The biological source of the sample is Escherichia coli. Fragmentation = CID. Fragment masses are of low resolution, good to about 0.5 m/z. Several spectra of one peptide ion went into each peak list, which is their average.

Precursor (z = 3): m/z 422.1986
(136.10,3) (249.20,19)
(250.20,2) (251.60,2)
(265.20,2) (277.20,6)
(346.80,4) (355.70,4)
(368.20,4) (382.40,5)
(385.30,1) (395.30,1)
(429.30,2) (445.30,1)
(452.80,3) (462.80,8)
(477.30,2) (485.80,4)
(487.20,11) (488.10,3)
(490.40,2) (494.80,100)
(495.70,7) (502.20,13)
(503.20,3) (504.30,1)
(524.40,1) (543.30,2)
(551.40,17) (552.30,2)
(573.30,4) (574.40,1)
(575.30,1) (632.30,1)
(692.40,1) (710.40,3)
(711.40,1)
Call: YIMM(ox)HAPTER (confidence 0.85); alternatively YIM(ox)MHAPTER (confidence 0.15)
Formula: C54H85N15O16S2 | Calculated mass: 1263.5740 Da | Share of listed intensity explained: 73% | Taxon: Escherichia coli | Order not fixed by the main ion series: P7-R10
Assigned peaks (best match):
  249.20 a2+
  277.20 b2+
  355.70 y6++
  382.40 b6++
  429.30 y7++
  485.80 y8-H2O++
  494.80 y8++
  502.20 y4+
  503.20 y4+ iso1
  551.40 y9++
  573.30 y5+
  574.40 y5+ iso1
  710.40 y6+
  711.40 y6+ iso1